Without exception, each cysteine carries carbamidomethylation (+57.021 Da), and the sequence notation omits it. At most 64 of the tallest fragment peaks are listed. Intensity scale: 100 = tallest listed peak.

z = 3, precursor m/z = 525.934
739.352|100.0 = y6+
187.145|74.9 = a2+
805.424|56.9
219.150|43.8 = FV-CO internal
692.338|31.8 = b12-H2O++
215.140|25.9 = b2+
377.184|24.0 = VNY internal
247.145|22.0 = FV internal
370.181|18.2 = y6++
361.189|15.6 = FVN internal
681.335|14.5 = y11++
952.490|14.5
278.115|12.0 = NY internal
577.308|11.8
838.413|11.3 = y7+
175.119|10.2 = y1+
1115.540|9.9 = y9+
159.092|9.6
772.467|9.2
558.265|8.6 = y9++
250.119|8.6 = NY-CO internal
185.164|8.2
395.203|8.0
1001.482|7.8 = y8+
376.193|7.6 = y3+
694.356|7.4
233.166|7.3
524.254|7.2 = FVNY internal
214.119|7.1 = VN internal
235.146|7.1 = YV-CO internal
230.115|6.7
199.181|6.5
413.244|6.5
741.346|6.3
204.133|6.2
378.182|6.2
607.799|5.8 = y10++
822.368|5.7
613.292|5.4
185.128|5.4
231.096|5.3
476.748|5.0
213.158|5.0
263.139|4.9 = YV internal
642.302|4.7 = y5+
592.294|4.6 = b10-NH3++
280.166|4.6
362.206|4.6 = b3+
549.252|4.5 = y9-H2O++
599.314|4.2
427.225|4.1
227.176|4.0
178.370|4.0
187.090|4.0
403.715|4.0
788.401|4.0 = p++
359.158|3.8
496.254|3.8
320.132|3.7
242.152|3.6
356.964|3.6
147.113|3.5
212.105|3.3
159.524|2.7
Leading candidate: TLFVNYVPHESNR
Chance of being right: 0.99
Close rivals: none close
Modified residues: none
Elemental formula: C71H106N20O21
Explained intensity: 66%
Bonds covered: 9 of 12
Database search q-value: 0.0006
Order not shown by the fragments: T1-L2, H9-E10, S11-N12

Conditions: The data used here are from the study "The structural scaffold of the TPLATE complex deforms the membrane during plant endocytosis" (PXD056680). The biological source of the sample is Arabidopsis thaliana. The study determines the structure and flexibility of the plant TPLATE endocytic complex by integrative structural approaches including crosslinking mass spectrometry. Purified TPLATE complex crosslinked with DSSO in solution, reduced, alkylated, Trypsin/LysC digested; nanoLC on 50 cm μPAC C18 column, Orbitrap Fusion Lumos data-dependent acquisition with stepped HCD. Enzymatic digestion was performed using trypsin.